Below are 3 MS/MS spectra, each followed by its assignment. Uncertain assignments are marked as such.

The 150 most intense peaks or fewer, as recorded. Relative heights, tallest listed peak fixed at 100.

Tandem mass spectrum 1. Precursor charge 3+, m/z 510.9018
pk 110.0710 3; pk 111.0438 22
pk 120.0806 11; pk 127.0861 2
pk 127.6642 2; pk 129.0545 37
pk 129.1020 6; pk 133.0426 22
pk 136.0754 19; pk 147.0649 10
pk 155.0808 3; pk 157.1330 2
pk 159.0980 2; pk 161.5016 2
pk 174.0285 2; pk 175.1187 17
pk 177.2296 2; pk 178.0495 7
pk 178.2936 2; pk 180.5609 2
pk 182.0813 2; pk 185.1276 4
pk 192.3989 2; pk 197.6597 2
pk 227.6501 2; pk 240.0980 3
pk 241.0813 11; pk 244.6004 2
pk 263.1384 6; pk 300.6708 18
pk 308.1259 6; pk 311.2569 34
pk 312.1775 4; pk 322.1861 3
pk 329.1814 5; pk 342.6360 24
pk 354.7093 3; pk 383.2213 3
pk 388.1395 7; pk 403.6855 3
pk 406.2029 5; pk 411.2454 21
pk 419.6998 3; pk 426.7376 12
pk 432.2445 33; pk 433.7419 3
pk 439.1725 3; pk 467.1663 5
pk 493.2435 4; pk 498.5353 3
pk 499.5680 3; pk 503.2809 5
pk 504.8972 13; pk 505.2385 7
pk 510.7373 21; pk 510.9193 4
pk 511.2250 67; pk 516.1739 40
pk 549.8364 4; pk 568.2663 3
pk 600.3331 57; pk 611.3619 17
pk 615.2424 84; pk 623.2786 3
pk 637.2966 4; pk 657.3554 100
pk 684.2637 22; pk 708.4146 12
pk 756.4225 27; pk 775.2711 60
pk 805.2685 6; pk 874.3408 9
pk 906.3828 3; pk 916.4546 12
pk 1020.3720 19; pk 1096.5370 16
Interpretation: M(+15.99)AD(-18.01)EAVC(+57.02)VGPAPTSK
Certainty: 0.60
Alternative assignments: M(+15.99)ADE(-18.01)AVC(+57.02)VGPAPTSK - 0.25; something else - 0.15
Localization is not certain.
Marked peaks (first sequence): 432.2445 -> y4, 503.2809 -> y5, 600.3331 -> y6, 300.6708 -> y6++, 657.3554 -> y7, 329.1814 -> y7++, 756.4225 -> y8, 916.4546 -> y9, 516.1739 -> b5, 615.2424 -> b6, 775.2711 -> b7, 874.3408 -> b8, 129.1020 -> y1-H2O, 155.0808 -> b2-CH4SO, 504.8972 -> parent-H2O+++, 133.0426 -> imm(C(cam))

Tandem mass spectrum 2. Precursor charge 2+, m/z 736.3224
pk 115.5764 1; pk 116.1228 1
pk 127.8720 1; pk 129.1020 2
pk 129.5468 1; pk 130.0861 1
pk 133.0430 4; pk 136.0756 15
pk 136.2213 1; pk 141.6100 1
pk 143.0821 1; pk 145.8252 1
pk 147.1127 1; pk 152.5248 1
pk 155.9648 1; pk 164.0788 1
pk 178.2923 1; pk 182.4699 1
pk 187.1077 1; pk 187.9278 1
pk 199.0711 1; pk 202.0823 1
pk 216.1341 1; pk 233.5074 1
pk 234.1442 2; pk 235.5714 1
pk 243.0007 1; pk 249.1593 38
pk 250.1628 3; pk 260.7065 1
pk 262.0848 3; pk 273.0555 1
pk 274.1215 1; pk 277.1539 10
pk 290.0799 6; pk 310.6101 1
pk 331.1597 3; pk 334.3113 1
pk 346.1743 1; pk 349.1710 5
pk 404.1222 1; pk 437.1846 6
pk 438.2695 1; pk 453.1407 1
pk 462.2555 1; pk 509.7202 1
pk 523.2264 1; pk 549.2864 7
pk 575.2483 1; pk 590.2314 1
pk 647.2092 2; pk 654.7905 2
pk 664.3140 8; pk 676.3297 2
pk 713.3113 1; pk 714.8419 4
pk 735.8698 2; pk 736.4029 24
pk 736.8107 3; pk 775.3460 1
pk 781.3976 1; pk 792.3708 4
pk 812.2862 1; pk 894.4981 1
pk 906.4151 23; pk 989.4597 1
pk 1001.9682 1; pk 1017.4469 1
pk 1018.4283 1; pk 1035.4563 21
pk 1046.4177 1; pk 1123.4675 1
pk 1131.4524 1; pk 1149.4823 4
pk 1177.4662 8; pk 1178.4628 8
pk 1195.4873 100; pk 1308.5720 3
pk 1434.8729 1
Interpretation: YIC(+57.02)ENQDSIS(+27.99)SK
Certainty: 0.85
Alternative assignments: something else - 0.15
Precursor error: +0.4 ppm
Marked peaks: 147.1127 -> y1, 234.1442 -> y2, 349.1710 -> y3, 462.2555 -> y4, 549.2864 -> y5, 664.3140 -> y6, 792.3708 -> y7, 906.4151 -> y8, 1035.4563 -> y9, 1195.4873 -> y10, 1308.5720 -> y11, 654.7905 -> y11++, 277.1539 -> b2, 437.1846 -> b3, 1123.4675 -> b9, 129.1020 -> y1-H2O, 130.0861 -> y1-NH3, 216.1341 -> y2-H2O, 331.1597 -> y3-H2O, 775.3460 -> y7-NH3, 1017.4469 -> y9-H2O, 1018.4283 -> y9-NH3, 509.7202 -> y9-NH3++, 1177.4662 -> y10-H2O, 249.1593 -> a2, 262.0848 -> internal C(+57.02)E-CO, 274.1215 -> internal IC(+57.02), 290.0799 -> internal C(+57.02)E, 404.1222 -> internal C(+57.02)EN, 133.0430 -> imm(C(cam)), 136.0756 -> imm(Y), 250.1628 -> a2 M+1, 1178.4628 -> y10-H2O M+1

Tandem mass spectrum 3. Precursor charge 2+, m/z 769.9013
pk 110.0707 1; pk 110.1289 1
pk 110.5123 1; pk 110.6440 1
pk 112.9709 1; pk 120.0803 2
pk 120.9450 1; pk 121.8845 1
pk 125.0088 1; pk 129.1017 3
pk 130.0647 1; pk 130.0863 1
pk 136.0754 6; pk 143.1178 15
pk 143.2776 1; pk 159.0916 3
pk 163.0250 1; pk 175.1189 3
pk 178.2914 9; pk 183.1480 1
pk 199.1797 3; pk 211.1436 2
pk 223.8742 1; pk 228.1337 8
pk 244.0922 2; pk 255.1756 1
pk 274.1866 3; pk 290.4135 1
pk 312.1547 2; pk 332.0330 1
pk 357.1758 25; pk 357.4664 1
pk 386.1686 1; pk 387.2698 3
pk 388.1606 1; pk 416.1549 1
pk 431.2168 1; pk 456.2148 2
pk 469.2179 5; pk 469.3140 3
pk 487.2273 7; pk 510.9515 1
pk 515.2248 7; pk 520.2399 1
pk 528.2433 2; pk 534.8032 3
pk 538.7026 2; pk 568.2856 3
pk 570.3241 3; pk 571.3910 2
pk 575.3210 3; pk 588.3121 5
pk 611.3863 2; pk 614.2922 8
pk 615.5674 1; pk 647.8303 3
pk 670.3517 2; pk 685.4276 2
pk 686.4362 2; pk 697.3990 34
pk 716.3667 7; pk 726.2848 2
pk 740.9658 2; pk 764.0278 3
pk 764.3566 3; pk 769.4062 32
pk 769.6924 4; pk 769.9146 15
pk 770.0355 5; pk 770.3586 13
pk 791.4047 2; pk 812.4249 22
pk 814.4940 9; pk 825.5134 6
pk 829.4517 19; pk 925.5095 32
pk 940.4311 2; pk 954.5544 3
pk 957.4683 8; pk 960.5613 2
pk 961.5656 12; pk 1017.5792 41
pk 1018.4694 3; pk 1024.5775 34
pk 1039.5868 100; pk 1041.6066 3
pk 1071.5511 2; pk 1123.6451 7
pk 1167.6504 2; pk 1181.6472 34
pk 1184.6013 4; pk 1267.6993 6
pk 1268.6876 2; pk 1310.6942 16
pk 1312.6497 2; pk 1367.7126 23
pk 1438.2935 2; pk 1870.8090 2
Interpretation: GGS(+27.99)WVVIDPTINPR
Certainty: 0.20
Alternative assignments: (+27.99)-GGSWVVIDPTINPR - 0.15; something else - 0.65
Localization is not certain.
Marked peaks (first sequence): 175.1189 -> y1, 697.3990 -> y6, 812.4249 -> y7, 925.5095 -> y8, 1024.5775 -> y9, 1123.6451 -> y10, 416.1549 -> b4, 515.2248 -> b5, 614.2922 -> b6, 388.1606 -> a4, 487.2273 -> a5, 159.0916 -> imm(W)

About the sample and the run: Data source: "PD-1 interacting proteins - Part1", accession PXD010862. Sample origin: Mus musculus. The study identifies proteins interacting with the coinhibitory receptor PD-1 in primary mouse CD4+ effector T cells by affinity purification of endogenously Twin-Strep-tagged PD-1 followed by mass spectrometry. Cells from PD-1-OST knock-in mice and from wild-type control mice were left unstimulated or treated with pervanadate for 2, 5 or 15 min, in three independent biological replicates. Digestion: trypsin. The spectra were recorded on Orbitrap Fusion Lumos. Where isotope peaks gave a fragment's charge, it was converted to its singly charged m/z.